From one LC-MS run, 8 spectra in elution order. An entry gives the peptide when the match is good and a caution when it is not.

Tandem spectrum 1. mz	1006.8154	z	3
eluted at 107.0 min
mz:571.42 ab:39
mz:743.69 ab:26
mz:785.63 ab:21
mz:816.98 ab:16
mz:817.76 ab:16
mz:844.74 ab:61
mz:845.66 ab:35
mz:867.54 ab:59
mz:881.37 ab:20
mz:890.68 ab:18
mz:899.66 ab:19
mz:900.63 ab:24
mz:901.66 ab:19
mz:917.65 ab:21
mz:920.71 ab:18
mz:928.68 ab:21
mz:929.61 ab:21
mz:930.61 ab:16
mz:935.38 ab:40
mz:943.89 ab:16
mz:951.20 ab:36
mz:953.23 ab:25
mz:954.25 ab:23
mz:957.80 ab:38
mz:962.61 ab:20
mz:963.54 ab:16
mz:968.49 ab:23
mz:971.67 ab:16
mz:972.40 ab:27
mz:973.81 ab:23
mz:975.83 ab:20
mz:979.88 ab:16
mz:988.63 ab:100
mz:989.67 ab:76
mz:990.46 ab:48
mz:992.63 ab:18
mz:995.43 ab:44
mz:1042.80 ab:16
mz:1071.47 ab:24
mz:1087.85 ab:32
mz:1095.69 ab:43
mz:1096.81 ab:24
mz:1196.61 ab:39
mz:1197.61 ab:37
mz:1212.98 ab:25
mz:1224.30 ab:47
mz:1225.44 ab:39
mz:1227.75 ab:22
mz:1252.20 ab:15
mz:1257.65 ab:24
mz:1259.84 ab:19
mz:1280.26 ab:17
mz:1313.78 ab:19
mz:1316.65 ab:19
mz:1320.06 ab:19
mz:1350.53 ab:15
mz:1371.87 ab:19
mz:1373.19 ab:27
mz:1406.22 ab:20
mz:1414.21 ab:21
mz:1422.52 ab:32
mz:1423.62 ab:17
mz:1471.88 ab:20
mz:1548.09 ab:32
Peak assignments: 743.69 y6 | 844.74 y7 | 957.80 y8 | 1320.06 y11 | 995.43 y17(2+) | 571.42 b5 | 928.68 b8 | 1257.65 b11 | 1371.87 b12 | 1316.65 b23(2+) | 1373.19 b24(2+) | 900.63 a8 | 845.66 y7 M+1
Suggested sequence: VKNNDPEMTEVNVNN[+0.9840]SDC[+57.0215]ITNEILVR - 0.35; alternatively VKNNDPEMTEVN[+0.9840]VNNSDC[+57.0215]ITNEILVR - 0.25; alternatively VKNNDPEMTEVNVN[+0.9840]NSDC[+57.0215]ITNEILVR - 0.25
The fragments leave the site open.

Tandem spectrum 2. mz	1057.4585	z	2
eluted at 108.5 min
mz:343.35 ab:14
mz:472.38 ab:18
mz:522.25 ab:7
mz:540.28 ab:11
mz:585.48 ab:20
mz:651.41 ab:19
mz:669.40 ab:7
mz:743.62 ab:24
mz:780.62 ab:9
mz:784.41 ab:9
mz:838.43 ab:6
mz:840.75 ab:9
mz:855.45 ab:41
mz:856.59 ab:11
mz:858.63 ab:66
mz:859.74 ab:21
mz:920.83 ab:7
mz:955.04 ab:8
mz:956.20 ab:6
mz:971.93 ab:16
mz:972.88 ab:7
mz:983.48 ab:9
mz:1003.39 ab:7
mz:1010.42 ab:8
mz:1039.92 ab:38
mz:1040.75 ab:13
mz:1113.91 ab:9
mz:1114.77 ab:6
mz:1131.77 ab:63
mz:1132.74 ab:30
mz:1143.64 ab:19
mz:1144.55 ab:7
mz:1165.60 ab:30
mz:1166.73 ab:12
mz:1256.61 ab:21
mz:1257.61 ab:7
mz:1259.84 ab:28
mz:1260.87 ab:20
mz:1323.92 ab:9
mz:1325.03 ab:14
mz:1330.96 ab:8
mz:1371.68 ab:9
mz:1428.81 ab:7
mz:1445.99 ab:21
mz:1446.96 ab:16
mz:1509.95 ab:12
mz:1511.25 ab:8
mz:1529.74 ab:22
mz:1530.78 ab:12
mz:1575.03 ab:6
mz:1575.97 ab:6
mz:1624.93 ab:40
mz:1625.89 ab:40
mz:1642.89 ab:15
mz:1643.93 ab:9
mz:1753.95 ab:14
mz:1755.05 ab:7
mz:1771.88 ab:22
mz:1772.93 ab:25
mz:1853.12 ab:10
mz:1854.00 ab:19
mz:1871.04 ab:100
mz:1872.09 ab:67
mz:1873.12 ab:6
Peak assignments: 343.35 y3 | 472.38 y4 | 585.48 y5 | 743.62 y7 | 858.63 y8 | 1131.77 y10 | 1259.84 y11 | 1330.96 y12 | 1445.99 y13 | 1575.03 y14 | 540.28 b4 | 669.40 b5 | 784.41 b6 | 855.45 b7 | 983.48 b8 | 1143.64 b9 | 1256.61 b10 | 1371.68 b11 | 1529.74 b13 | 1642.89 b14 | 1771.88 b15 | 1871.04 b16 | 522.25 b4-H2O | 651.41 b5-H2O | 1854.00 b16-NH3 | 856.59 b7 M+1 | 859.74 y8 M+1 | 1132.74 y10 M+1 | 1144.55 b9 M+1 | 1257.61 b10 M+1 | 1260.87 y11 M+1 | 1446.96 y13 M+1 | 1530.78 b13 M+1 | 1575.97 y14 M+1 | 1643.93 b14 M+1 | 1772.93 b15 M+1 | 1872.09 b16 M+1
Suggested sequence: [+27.9949]-C[+57.0215]SYTEDAQC[+57.0215]IDGTIEVPK - 0.90

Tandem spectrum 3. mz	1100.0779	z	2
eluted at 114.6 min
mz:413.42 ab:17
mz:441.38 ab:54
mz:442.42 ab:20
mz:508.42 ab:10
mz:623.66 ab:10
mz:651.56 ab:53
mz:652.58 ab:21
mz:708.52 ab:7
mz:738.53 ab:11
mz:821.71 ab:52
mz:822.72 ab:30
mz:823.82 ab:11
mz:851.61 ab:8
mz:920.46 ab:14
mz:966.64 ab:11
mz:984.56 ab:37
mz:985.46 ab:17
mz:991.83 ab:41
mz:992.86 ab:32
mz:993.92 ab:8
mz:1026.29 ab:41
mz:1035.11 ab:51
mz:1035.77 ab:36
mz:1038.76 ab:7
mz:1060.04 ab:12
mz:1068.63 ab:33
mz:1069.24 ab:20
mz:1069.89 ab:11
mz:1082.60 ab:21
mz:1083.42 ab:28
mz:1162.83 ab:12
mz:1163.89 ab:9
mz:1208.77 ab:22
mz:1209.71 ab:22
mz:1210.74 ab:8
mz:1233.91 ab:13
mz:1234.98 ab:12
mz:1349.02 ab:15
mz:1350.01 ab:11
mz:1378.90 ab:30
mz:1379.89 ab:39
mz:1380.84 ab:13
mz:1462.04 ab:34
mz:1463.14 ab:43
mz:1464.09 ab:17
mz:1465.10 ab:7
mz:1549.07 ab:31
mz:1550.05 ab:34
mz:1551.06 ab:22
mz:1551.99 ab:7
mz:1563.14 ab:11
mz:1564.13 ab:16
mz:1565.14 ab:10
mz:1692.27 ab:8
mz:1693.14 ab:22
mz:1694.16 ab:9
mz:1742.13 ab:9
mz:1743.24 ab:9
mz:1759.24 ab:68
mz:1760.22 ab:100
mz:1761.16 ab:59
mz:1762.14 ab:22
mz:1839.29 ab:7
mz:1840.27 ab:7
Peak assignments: 508.42 y4 | 738.53 y6 | 851.61 y7 | 966.64 y8 | 1208.77 y11 | 1378.90 y13 | 1549.07 y15 | 1759.24 y17 | 441.38 b5 | 651.56 b7 | 708.52 b8 | 821.71 b9 | 991.83 b11 | 1162.83 b13 | 1233.91 b14 | 1349.02 b15 | 1462.04 b16 | 1563.14 b17 | 1839.29 b19 | 1742.13 y17-NH3 | 413.42 a5 | 623.66 a7 | 442.42 b5 M+1 | 652.58 b7 M+1 | 822.72 b9 M+1 | 992.86 b11 M+1 | 1163.89 b13 M+1 | 1234.98 b14 M+1 | 1350.01 b15 M+1 | 1550.05 y15 M+1 | 1743.24 y17-NH3 M+1
Suggested sequence: RGGAVPIGIGIGNADITEM[+15.9949]QTI - 0.99

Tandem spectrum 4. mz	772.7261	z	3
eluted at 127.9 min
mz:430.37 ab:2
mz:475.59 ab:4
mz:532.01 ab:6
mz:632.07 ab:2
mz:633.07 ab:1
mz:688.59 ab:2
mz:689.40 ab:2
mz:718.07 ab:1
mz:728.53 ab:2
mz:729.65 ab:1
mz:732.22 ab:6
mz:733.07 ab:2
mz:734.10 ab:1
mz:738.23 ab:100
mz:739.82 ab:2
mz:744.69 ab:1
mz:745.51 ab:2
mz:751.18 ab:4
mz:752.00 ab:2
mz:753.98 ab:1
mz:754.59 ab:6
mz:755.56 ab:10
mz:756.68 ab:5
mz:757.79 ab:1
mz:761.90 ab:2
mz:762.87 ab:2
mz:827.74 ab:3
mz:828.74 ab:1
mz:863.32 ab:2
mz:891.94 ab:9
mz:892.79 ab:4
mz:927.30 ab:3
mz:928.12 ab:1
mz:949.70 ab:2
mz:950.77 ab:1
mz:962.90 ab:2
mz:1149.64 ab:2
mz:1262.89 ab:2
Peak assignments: 739.82 y6 | 475.59 b10(2+) | 632.07 b13(2+) | 732.22 y13-H2O(2+)
Suggested sequence: GTEAAGAMFLEAIPMSIPPE[+57.0215]VK - 0.30

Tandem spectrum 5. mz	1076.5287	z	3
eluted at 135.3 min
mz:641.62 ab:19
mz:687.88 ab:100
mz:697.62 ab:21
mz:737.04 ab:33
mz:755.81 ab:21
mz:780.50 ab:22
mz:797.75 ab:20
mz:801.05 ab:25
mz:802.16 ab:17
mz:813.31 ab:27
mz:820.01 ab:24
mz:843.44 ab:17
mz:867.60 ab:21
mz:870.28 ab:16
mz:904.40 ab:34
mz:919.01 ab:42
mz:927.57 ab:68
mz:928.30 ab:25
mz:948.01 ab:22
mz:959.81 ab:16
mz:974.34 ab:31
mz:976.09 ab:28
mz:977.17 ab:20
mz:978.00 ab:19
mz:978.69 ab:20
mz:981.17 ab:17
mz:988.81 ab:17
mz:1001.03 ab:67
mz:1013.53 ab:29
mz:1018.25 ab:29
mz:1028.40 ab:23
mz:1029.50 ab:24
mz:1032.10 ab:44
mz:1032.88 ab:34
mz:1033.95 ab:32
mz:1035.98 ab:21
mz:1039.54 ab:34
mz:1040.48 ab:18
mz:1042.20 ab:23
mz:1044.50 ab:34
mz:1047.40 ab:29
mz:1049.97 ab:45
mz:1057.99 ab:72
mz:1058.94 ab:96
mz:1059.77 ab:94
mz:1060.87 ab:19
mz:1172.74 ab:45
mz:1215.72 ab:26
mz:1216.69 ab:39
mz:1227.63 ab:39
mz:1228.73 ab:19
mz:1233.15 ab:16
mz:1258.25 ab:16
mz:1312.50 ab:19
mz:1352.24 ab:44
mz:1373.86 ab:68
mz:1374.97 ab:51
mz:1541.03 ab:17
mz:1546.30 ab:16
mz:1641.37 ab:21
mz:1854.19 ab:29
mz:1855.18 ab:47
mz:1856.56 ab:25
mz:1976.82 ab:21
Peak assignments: 867.60 y7 | 1001.03 y18(2+) | 697.62 b6 | 1227.63 b10 | 1541.03 b13 | 1854.19 b16 | 927.57 b16(2+) | 976.09 b17(2+) | 1228.73 b10 M+1
Suggested sequence: IPEDEIWQSEPESVDVPAQ[+0.9840]PITTTFLER - 0.85

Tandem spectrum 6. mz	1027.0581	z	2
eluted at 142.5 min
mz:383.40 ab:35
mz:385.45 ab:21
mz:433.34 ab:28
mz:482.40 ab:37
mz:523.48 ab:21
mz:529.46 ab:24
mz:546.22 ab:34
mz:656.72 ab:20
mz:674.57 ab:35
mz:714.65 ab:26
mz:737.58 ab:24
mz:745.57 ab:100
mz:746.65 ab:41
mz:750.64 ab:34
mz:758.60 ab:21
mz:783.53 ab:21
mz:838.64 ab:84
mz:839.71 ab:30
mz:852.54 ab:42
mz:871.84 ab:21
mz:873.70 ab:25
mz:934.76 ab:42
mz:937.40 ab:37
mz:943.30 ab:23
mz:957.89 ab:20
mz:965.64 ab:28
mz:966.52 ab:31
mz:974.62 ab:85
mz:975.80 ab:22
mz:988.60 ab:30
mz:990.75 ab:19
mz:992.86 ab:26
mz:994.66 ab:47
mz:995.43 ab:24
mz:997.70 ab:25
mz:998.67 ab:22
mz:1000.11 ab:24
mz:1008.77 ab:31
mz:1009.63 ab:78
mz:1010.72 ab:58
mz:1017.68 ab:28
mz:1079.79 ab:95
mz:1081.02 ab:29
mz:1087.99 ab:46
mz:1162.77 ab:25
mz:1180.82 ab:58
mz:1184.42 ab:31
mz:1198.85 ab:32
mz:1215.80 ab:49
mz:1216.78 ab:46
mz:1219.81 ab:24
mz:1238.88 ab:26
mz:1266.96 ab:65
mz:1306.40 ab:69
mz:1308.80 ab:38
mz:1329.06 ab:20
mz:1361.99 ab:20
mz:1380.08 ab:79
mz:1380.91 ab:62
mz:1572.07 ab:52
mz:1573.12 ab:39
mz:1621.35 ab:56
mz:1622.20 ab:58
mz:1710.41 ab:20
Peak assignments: 433.34 y3 | 674.57 y5 | 745.57 y6 | 873.70 y7 | 974.62 y8 | 1215.80 y10 | 1329.06 y11 | 1572.07 y13 | 871.84 y15(2+) | 383.40 b4 | 482.40 b5 | 838.64 b8 | 1079.79 b10 | 1180.82 b11 | 1308.80 b12 | 529.46 y4-NH3 | 1162.77 b11-H2O | 1361.99 b13-H2O | 746.65 y6 M+1 | 839.71 b8 M+1 | 975.80 y8 M+1 | 1216.78 y10 M+1 | 1573.12 y13 M+1
Suggested sequence: [+27.9949]-IIGAVDQIQLTQAQLEER - 0.90

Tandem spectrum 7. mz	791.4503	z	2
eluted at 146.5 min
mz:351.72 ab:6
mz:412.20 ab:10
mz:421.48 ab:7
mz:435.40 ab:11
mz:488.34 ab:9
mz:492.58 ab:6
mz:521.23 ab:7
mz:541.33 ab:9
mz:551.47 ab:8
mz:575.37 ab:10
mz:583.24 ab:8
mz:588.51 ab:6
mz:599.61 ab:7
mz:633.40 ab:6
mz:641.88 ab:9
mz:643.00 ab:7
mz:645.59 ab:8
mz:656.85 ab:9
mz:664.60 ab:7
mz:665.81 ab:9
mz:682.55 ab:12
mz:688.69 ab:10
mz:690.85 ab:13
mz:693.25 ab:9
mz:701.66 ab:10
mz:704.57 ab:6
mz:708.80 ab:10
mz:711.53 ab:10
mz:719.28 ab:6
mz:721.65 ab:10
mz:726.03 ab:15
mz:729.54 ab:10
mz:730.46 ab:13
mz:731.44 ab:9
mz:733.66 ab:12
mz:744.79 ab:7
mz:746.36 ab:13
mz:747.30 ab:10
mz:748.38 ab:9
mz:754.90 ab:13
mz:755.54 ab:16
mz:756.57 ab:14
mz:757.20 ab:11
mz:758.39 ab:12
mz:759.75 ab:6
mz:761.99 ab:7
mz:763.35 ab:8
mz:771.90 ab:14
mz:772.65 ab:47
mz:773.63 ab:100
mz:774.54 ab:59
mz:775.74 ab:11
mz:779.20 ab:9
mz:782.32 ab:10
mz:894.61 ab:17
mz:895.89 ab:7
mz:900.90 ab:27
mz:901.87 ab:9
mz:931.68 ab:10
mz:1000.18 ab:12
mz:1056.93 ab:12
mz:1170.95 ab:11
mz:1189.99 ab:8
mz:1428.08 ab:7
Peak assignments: 488.34 y4 | 575.37 y5 | 688.69 y6 | 900.90 y8 | 1056.93 y10 | 1170.95 y11 | 757.20 y14(2+) | 412.20 b4 | 583.24 b6 | 682.55 b7 | 894.61 b9 | 664.60 b7-H2O | 1189.99 b12-H2O | 901.87 y8 M+1
Suggested sequence: S[-18.0106]DQVNGVLVLSLLDK - 0.40; alternatively SD[-18.0106]QVNGVLVLSLLDK - 0.40
The fragments leave the site open.

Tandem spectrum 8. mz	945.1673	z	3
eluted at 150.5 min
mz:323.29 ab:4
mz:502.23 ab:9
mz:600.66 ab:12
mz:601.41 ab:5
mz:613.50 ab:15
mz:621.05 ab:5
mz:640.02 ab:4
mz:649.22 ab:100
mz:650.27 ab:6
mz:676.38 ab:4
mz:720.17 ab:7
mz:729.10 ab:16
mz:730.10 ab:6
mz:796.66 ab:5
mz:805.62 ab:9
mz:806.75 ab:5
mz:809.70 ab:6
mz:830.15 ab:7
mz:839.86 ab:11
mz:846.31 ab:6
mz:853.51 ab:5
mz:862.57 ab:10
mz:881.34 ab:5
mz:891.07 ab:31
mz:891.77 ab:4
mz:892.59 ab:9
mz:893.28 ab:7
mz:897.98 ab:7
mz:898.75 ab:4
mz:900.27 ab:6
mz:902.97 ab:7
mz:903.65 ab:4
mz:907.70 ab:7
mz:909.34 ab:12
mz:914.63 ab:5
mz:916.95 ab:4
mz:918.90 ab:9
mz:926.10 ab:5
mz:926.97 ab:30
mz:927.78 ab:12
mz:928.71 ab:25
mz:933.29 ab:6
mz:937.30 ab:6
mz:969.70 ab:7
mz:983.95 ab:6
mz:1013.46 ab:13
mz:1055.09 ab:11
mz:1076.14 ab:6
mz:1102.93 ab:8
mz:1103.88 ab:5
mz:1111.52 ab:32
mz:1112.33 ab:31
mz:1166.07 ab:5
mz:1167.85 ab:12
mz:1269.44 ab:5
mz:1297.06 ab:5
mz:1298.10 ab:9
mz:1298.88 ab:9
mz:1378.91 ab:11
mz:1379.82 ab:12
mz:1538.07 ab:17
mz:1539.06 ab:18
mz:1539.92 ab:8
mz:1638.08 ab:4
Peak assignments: 805.62 y7 | 918.90 y8 | 1102.93 y10 | 600.66 y11(2+) | 1297.06 y12 | 649.22 y12(2+) | 897.98 y16(2+) | 933.29 y17(2+) | 1013.46 y18(2+) | 1111.52 y20(2+) | 1167.85 y21(2+) | 613.50 b5 | 809.70 b7 | 969.70 b8 | 1538.07 b13 | 806.75 y7 M+1 | 1103.88 y10 M+1 | 1539.06 b13 M+1
Suggested sequence: WSPELPVC[+57.0215]APIIC[+71.0371]PPPSIPTFATLR - 0.35

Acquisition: The sample is from Homo sapiens. Experimental condition: material: carotid atherosclerotic plaque tissue; clinical group: carotid atherosclerosis; method: SDS-PAGE in-gel tryptic digest, label-free LC-MS/MS; fraction: gel band 10. Proteins were subjected to digestion with trypsin. Fragmentation type: CID. Expect fragment mass errors of up to 0.5 m/z.